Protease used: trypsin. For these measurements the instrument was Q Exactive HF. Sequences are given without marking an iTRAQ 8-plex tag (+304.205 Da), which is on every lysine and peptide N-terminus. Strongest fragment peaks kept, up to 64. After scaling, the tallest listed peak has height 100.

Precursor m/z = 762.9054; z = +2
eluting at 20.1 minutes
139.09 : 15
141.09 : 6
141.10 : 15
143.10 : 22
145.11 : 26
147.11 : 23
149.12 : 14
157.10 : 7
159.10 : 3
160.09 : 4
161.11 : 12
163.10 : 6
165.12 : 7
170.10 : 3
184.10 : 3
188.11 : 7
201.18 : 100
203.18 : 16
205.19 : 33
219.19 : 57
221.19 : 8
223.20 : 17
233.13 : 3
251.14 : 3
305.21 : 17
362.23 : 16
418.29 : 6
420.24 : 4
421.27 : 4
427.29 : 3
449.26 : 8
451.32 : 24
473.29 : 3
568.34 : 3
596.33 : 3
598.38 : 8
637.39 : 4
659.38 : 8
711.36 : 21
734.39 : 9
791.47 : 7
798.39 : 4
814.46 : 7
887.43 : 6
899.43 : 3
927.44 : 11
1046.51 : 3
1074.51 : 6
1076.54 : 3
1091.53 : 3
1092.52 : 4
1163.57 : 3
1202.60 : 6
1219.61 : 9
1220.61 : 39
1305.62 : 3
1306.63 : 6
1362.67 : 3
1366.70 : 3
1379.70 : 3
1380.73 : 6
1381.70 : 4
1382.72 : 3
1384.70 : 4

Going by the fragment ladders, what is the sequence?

For the precursor at m/z 762.9054 in charge state 2+, the neutral mass is 1523.796 Da.

Reading from the C-terminal end, the y series starts at water plus a proton (19.018):
y1 451.32: +432.30 = K(+304.21)
y2 598.38: +147.06 = F
y4 814.46: +216.08 = tentatively C + L/I, or D + T, or E + S, order unknown
y6 1076.54: +262.08 = tentatively D + F, or D + M(+15.99), or M + M, order unknown
y7 1163.57: +87.03 = S
Going from the last y ion to the whole peptide (MH+): 361.23 = G with the terminal +304.21

The b series goes from the N-terminus, and its starting value is a proton (1.007):
b1 362.23: +361.22 = G with the terminal +304.21
b2 449.26: +87.03 = S
b3 596.33: +147.07 = F
b4 711.36: +115.03 = D
b5 798.39: +87.03 = S
b6 927.44: +129.05 = E
b7 1074.51: +147.07 = F
From the last b ion to the whole peptide (MH+ - H2O): 432.28 = K(+304.21)

matched_peptide = GSFDSEFK; calculated_mass = 1523.808 Da.

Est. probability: 90%
Peak annotations: 305.21 = tag ion | 362.23 = b(1) | 421.27 = a(2) | 449.26 = b(2) | 451.32 = y(1) | 568.34 = a(3) | 596.33 = b(3) | 598.38 = y(2) | 711.36 = b(4) | 798.39 = b(5) | 814.46 = y(4) | 899.43 = a(6) | 927.44 = b(6) | 1046.51 = a(7) | 1074.51 = b(7) | 1076.54 = y(6) | 1163.57 = y(7)